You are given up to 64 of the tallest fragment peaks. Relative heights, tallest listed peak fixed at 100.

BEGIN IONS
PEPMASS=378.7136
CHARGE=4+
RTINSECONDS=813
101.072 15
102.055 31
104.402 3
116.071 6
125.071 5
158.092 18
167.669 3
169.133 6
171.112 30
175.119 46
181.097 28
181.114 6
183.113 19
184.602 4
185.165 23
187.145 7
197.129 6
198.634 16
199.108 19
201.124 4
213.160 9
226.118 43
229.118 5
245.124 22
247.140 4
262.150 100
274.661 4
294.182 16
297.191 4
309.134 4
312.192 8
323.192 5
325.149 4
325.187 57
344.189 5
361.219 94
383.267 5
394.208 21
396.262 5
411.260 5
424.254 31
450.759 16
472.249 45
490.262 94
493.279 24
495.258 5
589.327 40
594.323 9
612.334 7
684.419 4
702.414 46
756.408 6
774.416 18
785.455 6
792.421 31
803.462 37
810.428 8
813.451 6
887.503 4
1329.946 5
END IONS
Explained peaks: y1 +R = 175.12; y2 +S = 262.15; y3 +V = 361.22; y3++ = 181.11; y4 +E = 490.26; y5 +V = 589.33; y6 +L = 702.41; y7 +T = 803.46; y8++ +P = 450.76; b2 +VP = 197.13; b3 +Q = 325.19; b4 +V = 424.25; b6 +ST = 612.33; b8 +PT = 810.43; y1-NH3 = 158.09; y2-NH3 = 245.12; y3-NH3 = 344.19; y4-H2O = 472.25; y7-H2O = 785.46; b5-H2O = 493.28; b6-H2O = 594.32; b8-H2O = 792.42; a2 = 169.13; a3 = 297.19; a4 = 396.26; internal TP-CO = 171.11; internal TP-H2O = 181.10; internal LV-CO = 185.17; internal TP = 199.11; internal VE-CO = 201.12; internal LV = 213.16; internal PQ = 226.12; internal VE = 229.12; internal PTL-H2O = 294.18; internal PTL = 312.19; internal PTLV = 411.26; imm(Q) = 101.07; imm(E) = 102.06
Call: VPQVSTPTLVEVSR
Estimated probability: 95%
Modifications: none; Elemental formula: C66H114N18O22; Explained intensity: 86%; Bonds covered: 11 of 13; Protein's organism: Homo sapiens; Residues whose order the peaks leave open: V1-P2, S5-T6

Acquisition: Organism: Homo sapiens. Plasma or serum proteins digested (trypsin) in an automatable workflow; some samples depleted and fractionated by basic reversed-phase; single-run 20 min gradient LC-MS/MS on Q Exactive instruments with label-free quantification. Enzymatic digestion was performed using trypsin. Fragmented using HCD.